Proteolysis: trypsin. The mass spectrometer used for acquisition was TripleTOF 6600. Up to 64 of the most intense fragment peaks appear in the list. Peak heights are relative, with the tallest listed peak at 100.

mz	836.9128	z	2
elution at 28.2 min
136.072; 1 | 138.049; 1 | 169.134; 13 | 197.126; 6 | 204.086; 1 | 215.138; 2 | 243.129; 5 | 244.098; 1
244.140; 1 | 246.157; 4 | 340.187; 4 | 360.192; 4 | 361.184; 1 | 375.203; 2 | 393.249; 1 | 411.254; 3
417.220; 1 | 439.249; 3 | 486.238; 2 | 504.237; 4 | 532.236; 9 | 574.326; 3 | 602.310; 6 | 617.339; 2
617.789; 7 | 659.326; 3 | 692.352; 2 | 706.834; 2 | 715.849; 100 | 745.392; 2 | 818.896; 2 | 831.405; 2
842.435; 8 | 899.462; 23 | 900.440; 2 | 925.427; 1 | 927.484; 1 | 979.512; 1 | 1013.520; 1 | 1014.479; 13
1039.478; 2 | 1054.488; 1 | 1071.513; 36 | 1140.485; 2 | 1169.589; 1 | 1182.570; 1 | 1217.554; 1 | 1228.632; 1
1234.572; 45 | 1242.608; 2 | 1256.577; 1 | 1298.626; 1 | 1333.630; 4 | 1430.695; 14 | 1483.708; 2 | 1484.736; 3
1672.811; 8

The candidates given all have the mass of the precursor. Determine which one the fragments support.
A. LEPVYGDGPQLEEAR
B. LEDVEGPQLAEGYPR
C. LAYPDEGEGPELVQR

Answer: A, LEPVYGDGPQLEEAR. Totals of matched b and y ions: 20 for A, 3 for B and 1 for C.

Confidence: almost certain
Peaks accounted for:
ion	m/z
a2	215.14
b2	243.13
y2	246.16
b3	340.19
int(PVY)	360.19
y3	375.20
b4	439.25
y4-H2O	486.24
y4	504.24
a5	574.33
b5	602.31
y11++	617.79
y13-H2O++	706.83
y13++	715.85
y6	745.39
b8	831.41
y7	842.44
y8	899.46
y9	1014.48
b10-NH3	1039.48
y10-NH3	1054.49
y10	1071.51
b11	1169.59
y11-NH3	1217.55
y11	1234.57
b12	1298.63
y12	1333.63
y13	1430.70
precursor	1672.81